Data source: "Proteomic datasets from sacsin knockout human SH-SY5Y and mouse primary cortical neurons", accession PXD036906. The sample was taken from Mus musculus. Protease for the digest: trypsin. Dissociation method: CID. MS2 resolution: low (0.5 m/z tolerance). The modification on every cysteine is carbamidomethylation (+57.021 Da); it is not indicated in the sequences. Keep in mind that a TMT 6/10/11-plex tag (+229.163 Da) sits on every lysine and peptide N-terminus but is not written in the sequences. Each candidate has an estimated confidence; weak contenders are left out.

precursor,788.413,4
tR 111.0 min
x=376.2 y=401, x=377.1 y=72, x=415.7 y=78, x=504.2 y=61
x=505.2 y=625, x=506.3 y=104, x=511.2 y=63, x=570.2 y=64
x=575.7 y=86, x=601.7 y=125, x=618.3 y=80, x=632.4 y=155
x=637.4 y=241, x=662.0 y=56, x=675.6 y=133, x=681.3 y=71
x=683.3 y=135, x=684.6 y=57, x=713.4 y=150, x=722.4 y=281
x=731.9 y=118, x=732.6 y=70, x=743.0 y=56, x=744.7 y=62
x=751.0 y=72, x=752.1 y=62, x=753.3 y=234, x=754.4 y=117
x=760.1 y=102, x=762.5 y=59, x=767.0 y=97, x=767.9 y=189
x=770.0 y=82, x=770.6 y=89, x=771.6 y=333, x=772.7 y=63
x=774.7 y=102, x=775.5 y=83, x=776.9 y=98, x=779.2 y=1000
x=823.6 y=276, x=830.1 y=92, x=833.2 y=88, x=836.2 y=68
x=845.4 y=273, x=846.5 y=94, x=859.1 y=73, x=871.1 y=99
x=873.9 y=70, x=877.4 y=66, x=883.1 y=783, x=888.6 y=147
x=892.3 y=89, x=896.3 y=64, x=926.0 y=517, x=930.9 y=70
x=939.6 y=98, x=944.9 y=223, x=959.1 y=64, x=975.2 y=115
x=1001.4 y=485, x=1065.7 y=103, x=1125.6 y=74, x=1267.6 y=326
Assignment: NILIM[Oxidation]AGDEASTIAEIIEECGGLEK (high, 99%)
Molecular formula: C129[13C]8H230N30[15N]2O47S2
Calculated monoisotopic mass: 3149.6242 Da
Explained intensity: 50%
Bonds covered: 16 of 24
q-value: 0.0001
Protein match: Importin subunit alpha-4 (Kpna3, O35344)
Position in protein: 437-461
Taxon: Mus musculus
Precursor neutral mass: 3149.623 Da
Fragment matches: y1 at 376.2 | y1 M+1 at 377.1 | y2 at 505.2 | y2 M+1 at 506.3 | y7++ at 511.2 | b3 at 570.2 | y8++ at 575.7 | y3 at 618.3 | y9++ at 632.4 | y4 at 675.6 | b4 at 683.3 | b12-H2O++ at 722.4 | y5 at 732.6 | y11++ at 753.3 | b13-H2O++ at 779.2 | b14++ at 823.6 | y13++ at 845.4 | y6 at 892.3 | y15++ at 939.6 | b16++ at 944.9 | y16++ at 975.2 | b17++ at 1001.4 | b18++ at 1065.7 | y19++ at 1125.6